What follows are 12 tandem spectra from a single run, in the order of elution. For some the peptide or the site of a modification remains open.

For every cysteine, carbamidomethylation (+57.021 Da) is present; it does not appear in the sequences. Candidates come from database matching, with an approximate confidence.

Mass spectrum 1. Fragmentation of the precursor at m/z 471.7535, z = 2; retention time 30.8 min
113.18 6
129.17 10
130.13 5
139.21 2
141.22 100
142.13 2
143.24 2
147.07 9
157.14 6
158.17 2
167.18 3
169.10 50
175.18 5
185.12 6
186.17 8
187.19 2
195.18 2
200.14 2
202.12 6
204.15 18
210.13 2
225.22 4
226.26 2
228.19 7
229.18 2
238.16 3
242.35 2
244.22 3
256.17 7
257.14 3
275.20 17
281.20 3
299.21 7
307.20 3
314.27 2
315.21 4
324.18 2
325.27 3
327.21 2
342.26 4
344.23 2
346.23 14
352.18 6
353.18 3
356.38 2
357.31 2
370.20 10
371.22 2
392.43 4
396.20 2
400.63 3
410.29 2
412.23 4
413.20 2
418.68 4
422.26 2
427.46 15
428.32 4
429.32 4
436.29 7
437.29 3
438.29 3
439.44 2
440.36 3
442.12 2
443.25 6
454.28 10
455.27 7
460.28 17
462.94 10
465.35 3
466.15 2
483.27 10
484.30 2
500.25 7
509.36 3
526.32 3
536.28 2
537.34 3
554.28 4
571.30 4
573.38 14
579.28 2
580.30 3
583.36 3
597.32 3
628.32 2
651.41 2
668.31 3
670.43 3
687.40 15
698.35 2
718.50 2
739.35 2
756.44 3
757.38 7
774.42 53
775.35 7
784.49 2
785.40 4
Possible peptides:
1. (+26)-AASNLNAAGK: 0.60
2. anything else: 0.40
Marked peaks:
129.17,y1-H2O
141.22,a2
147.07,y1
169.10,b2
186.17,y2-H2O
204.15,y2
228.19,a3
238.16,b3-H2O
256.17,b3
275.20,y3
342.26,a4
346.23,y4
352.18,b4-H2O
370.20,b4
371.22,b4 isotope
443.25,y5-NH3
460.28,y5
462.94,p-H2O++
465.35,b5-H2O
483.27,b5
484.30,b5 isotope
573.38,y6
580.30,b6-NH3
597.32,b6
668.31,b7
687.40,y7
739.35,b8
756.44,y8-H2O
757.38,y8-NH3
774.42,y8
775.35,y8 isotope

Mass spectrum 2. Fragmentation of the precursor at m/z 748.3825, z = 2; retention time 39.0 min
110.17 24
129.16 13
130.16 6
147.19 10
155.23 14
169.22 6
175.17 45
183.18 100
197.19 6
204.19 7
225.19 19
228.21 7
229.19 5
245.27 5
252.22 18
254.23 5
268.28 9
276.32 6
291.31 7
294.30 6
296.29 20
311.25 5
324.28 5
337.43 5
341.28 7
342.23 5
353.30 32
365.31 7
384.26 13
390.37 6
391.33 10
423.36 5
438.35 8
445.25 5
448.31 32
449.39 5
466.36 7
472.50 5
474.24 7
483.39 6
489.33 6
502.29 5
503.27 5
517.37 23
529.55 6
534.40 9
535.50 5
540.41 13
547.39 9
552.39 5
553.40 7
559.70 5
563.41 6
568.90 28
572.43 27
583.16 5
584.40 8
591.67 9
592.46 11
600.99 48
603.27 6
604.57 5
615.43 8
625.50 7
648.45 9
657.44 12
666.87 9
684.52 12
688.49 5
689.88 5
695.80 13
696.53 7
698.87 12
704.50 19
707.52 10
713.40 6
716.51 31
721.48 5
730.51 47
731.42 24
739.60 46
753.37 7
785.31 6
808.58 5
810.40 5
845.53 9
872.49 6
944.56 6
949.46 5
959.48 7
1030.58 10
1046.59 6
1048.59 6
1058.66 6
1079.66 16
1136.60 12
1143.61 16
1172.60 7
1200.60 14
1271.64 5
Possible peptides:
1. (+26)-VGIGPSSSHTVGPM(ox)K: 0.55
2. anything else: 0.45
Marked peaks:
110.17,immonium H
129.16,y1-H2O
147.19,y1
155.23,a2
183.18,b2
268.28,a3
294.30,y2
296.29,b3
353.30,b4
384.26,y7-H2O++
391.33,y3
448.31,y4
449.39,y4 isotope
547.39,y5
572.43,y11++
600.99,y12++
648.45,y6
657.44,y13++
739.60,p-H2O++
872.49,y8
949.46,b10
959.48,y9
1030.58,b11-H2O
1046.59,y10
1048.59,b11
1143.61,y11
1200.60,y12

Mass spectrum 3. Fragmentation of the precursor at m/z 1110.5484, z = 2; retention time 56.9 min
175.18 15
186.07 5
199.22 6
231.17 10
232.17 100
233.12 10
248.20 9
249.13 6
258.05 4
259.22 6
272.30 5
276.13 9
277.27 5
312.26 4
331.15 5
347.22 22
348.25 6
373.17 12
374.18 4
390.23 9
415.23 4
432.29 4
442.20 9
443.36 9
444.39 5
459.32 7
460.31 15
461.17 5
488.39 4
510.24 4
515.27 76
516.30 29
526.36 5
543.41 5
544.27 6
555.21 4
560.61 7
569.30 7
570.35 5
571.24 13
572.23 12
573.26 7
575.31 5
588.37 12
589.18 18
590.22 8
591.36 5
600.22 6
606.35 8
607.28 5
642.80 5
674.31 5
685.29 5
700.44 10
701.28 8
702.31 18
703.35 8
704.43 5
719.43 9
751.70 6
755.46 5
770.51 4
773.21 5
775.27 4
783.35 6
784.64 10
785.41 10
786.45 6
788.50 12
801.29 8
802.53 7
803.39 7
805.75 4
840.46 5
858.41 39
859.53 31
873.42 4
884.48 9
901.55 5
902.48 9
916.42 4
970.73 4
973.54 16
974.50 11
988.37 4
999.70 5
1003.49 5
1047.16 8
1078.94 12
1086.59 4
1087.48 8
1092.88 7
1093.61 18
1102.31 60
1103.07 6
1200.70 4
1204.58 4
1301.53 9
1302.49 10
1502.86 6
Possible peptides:
1. QFNSEITVTNLDGTGKPAN(deam)GR: 0.98
Modified residues: deamidation on N19; Precursor error: +0.2 ppm; Stretches of unproven order: Q1-F2, S4-E5, T7-T9, G13-T14, G15-K16, P17-A18
Marked peaks:
175.18,y1
232.17,y2
248.20,a2
259.22,b2-NH3
276.13,b2
347.22,y3
373.17,b3-NH3
374.18,b3-NH3 isotope
390.23,b3
459.32,b4-H2O
460.31,b4-NH3
461.17,b4-NH3 isotope
515.27,y5
516.30,y5 isotope
588.37,b5-H2O
589.18,b5-NH3
590.22,b5-NH3 isotope
606.35,b5
700.44,y7
702.31,b6-NH3
703.35,b6-NH3 isotope
719.43,b6
840.46,y9-H2O
858.41,y9
901.55,b8-H2O
902.48,b8-NH3
973.54,y10
974.50,y10 isotope
1003.49,b9-NH3
1086.59,y11
1200.70,y12

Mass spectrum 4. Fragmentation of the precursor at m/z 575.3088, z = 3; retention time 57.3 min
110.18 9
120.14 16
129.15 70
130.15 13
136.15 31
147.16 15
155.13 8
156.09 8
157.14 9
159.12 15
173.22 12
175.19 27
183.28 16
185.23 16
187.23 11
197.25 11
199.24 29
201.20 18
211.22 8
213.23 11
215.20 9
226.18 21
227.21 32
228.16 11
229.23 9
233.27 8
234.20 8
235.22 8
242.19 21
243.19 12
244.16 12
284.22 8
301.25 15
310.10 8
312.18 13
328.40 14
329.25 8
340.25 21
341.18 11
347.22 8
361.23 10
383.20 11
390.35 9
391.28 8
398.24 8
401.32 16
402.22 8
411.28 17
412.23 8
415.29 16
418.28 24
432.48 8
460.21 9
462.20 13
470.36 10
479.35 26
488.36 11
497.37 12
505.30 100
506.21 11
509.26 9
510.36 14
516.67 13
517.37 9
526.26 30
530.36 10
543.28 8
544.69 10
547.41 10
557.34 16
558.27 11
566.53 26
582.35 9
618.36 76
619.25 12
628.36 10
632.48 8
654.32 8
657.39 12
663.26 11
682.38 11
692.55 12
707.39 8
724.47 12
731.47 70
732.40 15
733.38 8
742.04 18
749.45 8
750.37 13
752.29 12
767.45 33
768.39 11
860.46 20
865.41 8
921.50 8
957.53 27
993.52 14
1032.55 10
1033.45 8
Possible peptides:
1. LKPQN(deam)GQPELISGWR: 0.95
Modified residues: deamidation on N5; Precursor error: -0.4 ppm; Stretches of unproven order: L1-K2, P3-Q4
Marked peaks:
157.14,y1-H2O
159.12,immonium W
175.19,y1
234.20,b4++
242.19,b2
361.23,y2
418.28,y3
479.35,y8++
497.37,b9++
505.30,y4
506.21,y4 isotope
543.28,y9++
582.35,b5
618.36,y5
619.25,y5 isotope
682.38,b13++
731.47,y6
732.40,y6 isotope
742.04,y13++
749.45,b7-H2O
767.45,b7
768.39,b7 isotope
860.46,y7
957.53,y8
993.52,b9

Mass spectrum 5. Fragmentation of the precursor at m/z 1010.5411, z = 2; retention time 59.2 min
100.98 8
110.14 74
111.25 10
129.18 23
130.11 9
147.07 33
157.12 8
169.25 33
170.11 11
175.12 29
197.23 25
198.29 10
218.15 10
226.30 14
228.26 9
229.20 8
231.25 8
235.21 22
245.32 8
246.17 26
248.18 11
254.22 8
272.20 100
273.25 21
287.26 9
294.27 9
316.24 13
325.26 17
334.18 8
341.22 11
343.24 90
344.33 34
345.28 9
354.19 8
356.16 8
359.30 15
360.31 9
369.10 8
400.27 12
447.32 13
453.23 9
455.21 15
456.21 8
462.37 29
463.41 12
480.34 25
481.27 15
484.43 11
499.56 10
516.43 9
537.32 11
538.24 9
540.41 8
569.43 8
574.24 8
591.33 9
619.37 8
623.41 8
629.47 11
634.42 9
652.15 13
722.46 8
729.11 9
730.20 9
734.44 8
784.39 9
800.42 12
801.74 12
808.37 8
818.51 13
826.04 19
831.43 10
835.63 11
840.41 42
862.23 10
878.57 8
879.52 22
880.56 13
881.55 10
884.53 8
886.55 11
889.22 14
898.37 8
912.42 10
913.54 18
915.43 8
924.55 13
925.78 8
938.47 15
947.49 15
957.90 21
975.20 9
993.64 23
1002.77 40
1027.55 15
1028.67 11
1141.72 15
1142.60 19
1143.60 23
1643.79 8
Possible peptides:
1. RN(deam)MINVALNNGTLQHPVK: 0.95
Modified residues: deamidation on N2; Precursor error: -0.4 ppm; Stretches of unproven order: R1-N2, M3-I4, N5-A7, G11-Q14
Marked peaks:
110.14,immonium H
129.18,a1
147.07,y1
228.26,y2-H2O
246.17,y2
254.22,b2-H2O
272.20,b2
325.26,y3-H2O
343.24,y3
462.37,y4-H2O
463.41,y4-H2O isotope
480.34,y4
516.43,b4
591.33,y5-NH3
800.42,b7
879.52,y8
880.56,y8 isotope
913.54,b8
993.64,y9
1027.55,b9
1028.67,b9 isotope
1141.72,b10

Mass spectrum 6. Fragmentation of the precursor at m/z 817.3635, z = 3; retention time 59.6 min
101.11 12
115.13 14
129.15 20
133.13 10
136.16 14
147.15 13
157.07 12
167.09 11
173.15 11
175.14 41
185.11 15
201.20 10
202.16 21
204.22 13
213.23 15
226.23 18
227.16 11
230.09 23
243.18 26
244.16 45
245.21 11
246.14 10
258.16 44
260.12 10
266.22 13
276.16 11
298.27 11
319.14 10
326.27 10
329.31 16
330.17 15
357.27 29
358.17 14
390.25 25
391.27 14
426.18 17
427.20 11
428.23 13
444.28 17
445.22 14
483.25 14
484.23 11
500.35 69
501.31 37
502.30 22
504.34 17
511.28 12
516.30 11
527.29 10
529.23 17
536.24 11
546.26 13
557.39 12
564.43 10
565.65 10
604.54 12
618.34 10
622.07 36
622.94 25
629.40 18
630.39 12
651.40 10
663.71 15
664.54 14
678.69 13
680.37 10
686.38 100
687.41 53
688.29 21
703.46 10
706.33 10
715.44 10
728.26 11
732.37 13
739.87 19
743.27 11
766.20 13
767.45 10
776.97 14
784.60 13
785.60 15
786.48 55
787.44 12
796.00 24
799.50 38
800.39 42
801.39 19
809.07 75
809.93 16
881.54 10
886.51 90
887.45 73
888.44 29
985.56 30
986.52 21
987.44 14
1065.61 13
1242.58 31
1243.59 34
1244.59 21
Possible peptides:
1. SNQN(deam)TCINQM(ox)PCVSLGEPVER: 0.75
2. SNQ(deam)NTCINQM(ox)PCVSLGEPVER: 0.05
3. anything else: 0.20
The doubt is over which residue is modified.
Marked peaks for the leading candidate:
175.14,y1
185.11,b2-NH3
202.16,b2 or y3++
483.25,y4-NH3
500.35,y4
529.23,b5-NH3
546.26,b5
622.07,y11++
629.40,y5
686.38,y6
687.41,y6 isotope
706.33,b6
799.50,y7
886.51,y8
985.56,y9
986.52,y9 isotope
1242.58,y11

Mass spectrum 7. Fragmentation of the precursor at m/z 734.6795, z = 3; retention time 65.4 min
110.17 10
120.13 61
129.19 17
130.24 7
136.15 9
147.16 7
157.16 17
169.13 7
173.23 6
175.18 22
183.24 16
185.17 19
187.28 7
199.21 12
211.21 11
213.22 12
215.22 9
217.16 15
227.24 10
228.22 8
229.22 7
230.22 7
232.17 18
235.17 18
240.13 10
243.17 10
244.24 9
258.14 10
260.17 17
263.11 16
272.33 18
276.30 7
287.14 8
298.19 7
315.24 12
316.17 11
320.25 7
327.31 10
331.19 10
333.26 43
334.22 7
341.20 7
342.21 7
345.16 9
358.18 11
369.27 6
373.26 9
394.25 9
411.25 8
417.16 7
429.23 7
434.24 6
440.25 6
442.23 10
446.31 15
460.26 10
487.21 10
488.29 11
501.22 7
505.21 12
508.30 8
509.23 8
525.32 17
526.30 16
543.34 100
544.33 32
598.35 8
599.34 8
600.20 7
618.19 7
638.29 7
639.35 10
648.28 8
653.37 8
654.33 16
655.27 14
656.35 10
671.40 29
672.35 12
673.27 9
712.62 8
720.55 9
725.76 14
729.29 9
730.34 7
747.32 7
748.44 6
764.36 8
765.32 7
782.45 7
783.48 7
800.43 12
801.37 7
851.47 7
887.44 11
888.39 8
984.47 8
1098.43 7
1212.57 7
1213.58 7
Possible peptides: not identified

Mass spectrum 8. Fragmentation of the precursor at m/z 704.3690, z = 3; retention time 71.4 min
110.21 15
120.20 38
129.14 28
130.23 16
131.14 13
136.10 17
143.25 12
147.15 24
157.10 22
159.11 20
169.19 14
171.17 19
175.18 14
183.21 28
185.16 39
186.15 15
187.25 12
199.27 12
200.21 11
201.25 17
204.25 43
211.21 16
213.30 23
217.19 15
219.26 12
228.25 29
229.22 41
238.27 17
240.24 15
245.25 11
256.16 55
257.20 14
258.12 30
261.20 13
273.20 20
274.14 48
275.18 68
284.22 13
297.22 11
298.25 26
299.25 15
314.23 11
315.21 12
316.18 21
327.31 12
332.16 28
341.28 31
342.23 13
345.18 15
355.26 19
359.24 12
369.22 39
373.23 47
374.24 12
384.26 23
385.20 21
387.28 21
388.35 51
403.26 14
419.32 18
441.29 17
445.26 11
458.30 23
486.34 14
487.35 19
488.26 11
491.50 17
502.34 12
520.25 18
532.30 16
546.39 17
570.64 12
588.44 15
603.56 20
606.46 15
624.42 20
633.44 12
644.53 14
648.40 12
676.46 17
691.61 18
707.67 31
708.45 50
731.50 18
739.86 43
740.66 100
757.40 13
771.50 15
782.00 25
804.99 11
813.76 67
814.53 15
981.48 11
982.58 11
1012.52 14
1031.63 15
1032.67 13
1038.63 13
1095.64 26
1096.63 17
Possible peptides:
1. LN(deam)SAVFPSAQGGPLM(ox)HVIAGK: 0.95
Modified residues: deamidation on N2 and oxidation on M15; Precursor error: -1.4 ppm; Stretches of unproven order: L1-N2, S8-Q10, G12-L14
Marked peaks:
110.21,immonium H
120.20,immonium F
129.14,y1-H2O
147.15,y1
204.25,y2
211.21,b2-H2O
229.22,b2
275.18,y3
316.18,b3
369.22,b4-H2O
387.28,b4
388.35,y4
486.34,b5
487.35,y5
606.46,y6-H2O
624.42,y6
633.44,b6
691.61,y14++
739.86,y15++
771.50,y7
813.76,y16++
1038.63,y10
1095.64,y11
1096.63,y11 isotope

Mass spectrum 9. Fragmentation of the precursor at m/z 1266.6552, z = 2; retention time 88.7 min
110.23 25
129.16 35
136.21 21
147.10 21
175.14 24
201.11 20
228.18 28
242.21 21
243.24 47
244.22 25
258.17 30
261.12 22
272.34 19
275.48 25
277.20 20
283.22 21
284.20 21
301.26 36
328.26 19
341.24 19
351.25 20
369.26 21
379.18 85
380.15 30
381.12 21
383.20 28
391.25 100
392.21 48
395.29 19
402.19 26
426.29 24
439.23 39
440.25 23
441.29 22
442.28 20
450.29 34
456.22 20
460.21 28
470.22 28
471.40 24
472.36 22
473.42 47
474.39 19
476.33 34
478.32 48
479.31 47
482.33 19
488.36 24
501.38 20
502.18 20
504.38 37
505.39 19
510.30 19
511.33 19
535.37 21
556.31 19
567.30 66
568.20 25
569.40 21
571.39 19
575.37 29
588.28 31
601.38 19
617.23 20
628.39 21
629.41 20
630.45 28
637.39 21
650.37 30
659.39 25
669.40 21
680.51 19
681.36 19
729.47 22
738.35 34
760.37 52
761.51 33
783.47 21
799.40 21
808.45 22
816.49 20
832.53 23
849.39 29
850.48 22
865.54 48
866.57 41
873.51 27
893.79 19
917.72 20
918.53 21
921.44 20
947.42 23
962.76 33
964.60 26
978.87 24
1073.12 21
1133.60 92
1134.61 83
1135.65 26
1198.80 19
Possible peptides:
1. AVAHVGN(deam)TVISGLNGYIGAGIGAYEK: 0.65
2. AVAHVGNTVISGLN(deam)GYIGAGIGAYEK: 0.35
The doubt is over which residue is modified.
Marked peaks for the leading candidate:
110.23,immonium H
129.16,y1-H2O
136.21,immonium Y
147.10,y1
242.21,b3
258.17,y2-H2O
351.25,a4
379.18,b4
380.15,b4 isotope
439.23,y3
450.29,a5
460.21,b5-H2O
478.32,b5
510.30,y4
535.37,b6
567.30,y5
568.20,y5 isotope
650.37,b7
680.51,y6
808.45,y8
832.53,b9-H2O
850.48,b9
865.54,y9

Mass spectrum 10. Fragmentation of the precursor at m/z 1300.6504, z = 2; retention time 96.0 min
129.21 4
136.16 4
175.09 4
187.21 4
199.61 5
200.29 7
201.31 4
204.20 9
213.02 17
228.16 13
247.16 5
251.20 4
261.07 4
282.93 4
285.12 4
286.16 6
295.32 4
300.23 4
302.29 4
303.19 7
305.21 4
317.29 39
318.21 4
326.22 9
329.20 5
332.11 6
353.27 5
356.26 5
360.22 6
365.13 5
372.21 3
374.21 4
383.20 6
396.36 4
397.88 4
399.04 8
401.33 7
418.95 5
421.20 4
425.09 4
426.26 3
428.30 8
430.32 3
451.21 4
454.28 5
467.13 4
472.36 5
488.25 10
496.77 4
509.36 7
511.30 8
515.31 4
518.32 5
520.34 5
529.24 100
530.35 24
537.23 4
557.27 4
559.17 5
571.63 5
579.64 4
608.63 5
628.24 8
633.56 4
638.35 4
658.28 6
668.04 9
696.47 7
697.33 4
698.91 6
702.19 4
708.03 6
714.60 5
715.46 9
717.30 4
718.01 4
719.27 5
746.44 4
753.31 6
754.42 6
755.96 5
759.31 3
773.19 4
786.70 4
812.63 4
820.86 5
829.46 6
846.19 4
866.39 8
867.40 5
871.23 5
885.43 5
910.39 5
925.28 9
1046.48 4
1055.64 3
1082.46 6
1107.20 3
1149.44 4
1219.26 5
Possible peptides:
1. NIMEAHGLTN(deam)ANFMIINSVPDLGK: 0.65
2. NIMEAHGLTNANFMIINSVPDLGK isolated at M+1: 0.20
3. NIMEAHGLTNAN(deam)FMIINSVPDLGK: 0.05
Marked peaks for the leading candidate:
204.20,y2
228.16,b2
300.23,y3-NH3
317.29,y3
488.25,b4
511.30,y5-H2O
529.24,y5
530.35,y5 isotope
628.24,y6
696.47,b6
715.46,y7
753.31,b7
829.46,y8
866.39,b8
867.40,b8 isotope
1055.64,y10
1082.46,b10

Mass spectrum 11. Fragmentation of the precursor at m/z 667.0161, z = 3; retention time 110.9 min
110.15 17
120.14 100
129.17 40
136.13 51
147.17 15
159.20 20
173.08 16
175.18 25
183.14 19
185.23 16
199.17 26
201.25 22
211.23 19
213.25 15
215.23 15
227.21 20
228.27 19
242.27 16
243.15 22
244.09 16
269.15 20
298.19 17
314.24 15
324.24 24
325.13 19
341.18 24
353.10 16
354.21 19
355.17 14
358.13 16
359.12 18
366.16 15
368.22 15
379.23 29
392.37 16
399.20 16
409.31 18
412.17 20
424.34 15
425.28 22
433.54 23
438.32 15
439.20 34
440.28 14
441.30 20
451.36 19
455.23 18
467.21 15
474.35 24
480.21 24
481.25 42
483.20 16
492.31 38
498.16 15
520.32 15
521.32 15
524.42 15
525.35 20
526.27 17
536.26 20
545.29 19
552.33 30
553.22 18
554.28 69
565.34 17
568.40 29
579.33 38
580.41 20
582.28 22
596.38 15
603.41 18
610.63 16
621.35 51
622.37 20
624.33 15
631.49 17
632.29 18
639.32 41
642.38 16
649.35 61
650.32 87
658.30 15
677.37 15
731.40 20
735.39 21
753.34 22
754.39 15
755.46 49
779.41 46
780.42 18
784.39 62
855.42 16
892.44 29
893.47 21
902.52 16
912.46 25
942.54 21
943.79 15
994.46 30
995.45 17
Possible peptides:
1. GRVEAHELLQAGVTQ(deam)FSR: 0.85
2. GRVEAHELLQAGVTQFSR(cit): 0.10
The doubt is over which residue is modified.
Modified residues: deamidation on Q15; Precursor error: -0.9 ppm; Stretches of unproven order: G1-H6, E7-L8, Q10-G12, F16-S17
Marked peaks for the leading candidate:
110.15,immonium H
120.14,immonium F
175.18,y1
409.31,y3
554.28,y10++
631.49,b12++
632.29,b6-H2O
639.32,y5
650.32,b6
731.40,b14++
779.41,b7 or y14++
892.44,b8
994.46,y9
995.45,y9 isotope

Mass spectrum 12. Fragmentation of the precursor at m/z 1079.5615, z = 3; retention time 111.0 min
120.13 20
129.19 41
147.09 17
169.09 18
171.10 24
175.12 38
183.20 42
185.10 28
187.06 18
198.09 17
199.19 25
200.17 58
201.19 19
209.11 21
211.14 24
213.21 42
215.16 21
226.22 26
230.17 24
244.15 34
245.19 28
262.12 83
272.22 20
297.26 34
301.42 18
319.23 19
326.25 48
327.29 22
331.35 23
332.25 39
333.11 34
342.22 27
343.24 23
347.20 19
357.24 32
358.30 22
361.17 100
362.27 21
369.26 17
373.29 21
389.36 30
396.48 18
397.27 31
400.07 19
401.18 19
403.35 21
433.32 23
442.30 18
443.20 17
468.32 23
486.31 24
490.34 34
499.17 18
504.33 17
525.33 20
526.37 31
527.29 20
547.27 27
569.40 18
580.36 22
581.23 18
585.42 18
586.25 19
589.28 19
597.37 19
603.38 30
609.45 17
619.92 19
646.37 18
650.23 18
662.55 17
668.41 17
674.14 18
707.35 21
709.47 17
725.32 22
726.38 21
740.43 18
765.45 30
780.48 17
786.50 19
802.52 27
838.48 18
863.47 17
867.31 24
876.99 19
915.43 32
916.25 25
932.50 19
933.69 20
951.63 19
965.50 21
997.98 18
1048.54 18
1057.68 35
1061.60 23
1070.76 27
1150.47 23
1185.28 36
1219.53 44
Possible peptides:
1. AQPDLAEAAATTTENPLQKIDAALAQVDTLR isolated at M+1: 0.40
2. AQ(deam)PDLAEAAATTTENPLQKIDAALAQVDTLR: 0.15
3. AQPDLAEAAATTTENPLQ(deam)KIDAALAQVDTLR: 0.05
4. anything else: 0.40
Marked peaks for the leading candidate:
175.12,y1
200.17,b2
297.26,b3
389.36,y3
486.31,y4-H2O
504.33,y4
525.33,b5
585.42,y5-H2O
603.38,y5
707.35,b7-H2O
725.32,b7
802.52,y7
915.43,y8
933.69,y17++
1048.54,y19++
1057.68,y10
1185.28,y22++

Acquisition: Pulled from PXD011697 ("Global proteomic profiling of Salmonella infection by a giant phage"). The origin of the sample is Salmonella phage SPN3US. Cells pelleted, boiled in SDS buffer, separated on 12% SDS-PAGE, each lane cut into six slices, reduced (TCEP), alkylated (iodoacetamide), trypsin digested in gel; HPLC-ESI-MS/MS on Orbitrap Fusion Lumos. Sample details: material: cells; medium: M9CA medium with glucose. The digesting enzyme was trypsin. Note that the instrument was Orbitrap Fusion Lumos. Fragments were measured at unit resolution, so match them within 0.5 m/z.